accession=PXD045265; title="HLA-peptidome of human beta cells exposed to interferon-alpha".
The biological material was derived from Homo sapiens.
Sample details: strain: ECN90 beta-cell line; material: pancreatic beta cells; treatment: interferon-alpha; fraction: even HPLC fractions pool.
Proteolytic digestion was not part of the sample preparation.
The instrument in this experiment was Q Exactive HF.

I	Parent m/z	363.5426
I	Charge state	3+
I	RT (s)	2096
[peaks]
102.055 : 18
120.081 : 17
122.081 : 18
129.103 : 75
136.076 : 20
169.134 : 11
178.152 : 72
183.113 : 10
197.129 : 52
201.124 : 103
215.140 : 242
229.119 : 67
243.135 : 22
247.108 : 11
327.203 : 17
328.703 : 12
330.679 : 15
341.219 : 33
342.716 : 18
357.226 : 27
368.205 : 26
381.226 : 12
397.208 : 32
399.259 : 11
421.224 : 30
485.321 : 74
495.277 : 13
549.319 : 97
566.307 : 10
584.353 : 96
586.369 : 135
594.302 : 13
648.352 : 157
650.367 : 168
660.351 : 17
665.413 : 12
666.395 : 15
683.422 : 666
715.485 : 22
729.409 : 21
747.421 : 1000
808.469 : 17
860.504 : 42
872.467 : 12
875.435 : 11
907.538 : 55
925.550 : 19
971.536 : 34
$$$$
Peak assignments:
421.224,y3
549.319,y4
650.367,y5
747.421,y6
860.504,y7
495.277,y8^2+
229.119,b2
971.536,b8
357.226,y3-CH4SO
485.321,y4-CH4SO
586.369,y5-CH4SO
683.422,y6-CH4SO
729.409,y6-H2O
925.550,y8-CH4SO
907.538,b8-CH4SO
201.124,a2
215.140,internal-EI-CO
243.135,internal-EI
327.203,internal-PTK
102.055,Imm-E
Candidate peptides:
  VEIPTKM[+15.9949]RV, 0.99
Modifications: oxidation on M7; Elemental formula: C47H85N13O14S; Calculated monoisotopic mass: 1087.6060 Da; Mass error: +0.0 ppm; Bond coverage: 7 of 8; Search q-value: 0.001; From protein: Regulator of G-protein signaling 9 (RGS9, O75916); Taxon: Homo sapiens